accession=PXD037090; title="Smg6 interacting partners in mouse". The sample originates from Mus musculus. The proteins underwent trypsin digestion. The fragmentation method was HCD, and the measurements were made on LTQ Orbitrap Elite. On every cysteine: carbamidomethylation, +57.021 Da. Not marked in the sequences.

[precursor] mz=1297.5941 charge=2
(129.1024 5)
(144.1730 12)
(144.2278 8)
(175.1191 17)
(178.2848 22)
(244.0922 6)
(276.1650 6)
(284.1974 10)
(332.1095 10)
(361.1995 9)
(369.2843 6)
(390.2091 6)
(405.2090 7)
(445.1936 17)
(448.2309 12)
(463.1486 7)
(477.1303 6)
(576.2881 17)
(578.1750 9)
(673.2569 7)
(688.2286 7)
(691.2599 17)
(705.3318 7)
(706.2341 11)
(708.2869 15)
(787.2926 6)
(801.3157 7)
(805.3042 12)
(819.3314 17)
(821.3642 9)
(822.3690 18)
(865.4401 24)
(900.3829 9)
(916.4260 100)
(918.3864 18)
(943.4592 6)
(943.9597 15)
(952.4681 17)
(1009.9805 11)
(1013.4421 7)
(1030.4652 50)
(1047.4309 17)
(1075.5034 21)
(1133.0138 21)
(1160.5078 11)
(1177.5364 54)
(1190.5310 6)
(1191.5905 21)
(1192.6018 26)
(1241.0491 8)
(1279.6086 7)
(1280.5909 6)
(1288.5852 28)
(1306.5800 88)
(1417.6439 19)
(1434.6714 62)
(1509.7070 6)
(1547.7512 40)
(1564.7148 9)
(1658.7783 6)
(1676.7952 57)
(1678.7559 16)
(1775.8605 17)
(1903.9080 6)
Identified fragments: y1 +R at 175.1191; y2 +W at 361.1995; y3 +S at 448.2309; y4 +Q at 576.2881; y5 +E at 705.3318; y7 +PN at 916.4260; y8 +N at 1030.4652; y9 +F at 1177.5364; y10 +E at 1306.5800; y11 +K at 1434.6714; y12 +L at 1547.7512; y13 +E at 1676.7952; y14 +V at 1775.8605; y15 +Q at 1903.9080; y15(2+) at 952.4681; y16(2+) +D at 1009.9805; y17(2+) +M at 1075.5034; y18(2+) +D at 1133.0138; y19(2+) +D at 1190.5310; y20(2+) +T at 1241.0491; b4 at 445.1936; b6 +MD at 691.2599; b8 +QV at 918.3864; b9 +E at 1047.4309; b10 +L at 1160.5078; b12 +KE at 1417.6439; b13 +F at 1564.7148; b14 +N at 1678.7559; y8-NH3 at 1013.4421; y13-H2O at 1658.7783; y15-H2O(2+) at 943.4592; y15-NH3(2+) at 943.9597; b6-H2O at 673.2569; b7-H2O at 801.3157; b8-H2O at 900.3829; int(DQ) at 244.0922; int(TDD) at 332.1095; int(TDDM) at 463.1486; int(DDMD) at 477.1303
Leading candidate: ITDDMDQVELKEFNPNEQSWR (firm, 99%)
Elemental formula: C111H168N30O40S; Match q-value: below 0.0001; Organism: Mus musculus; Neutral mass: 2593.174 Da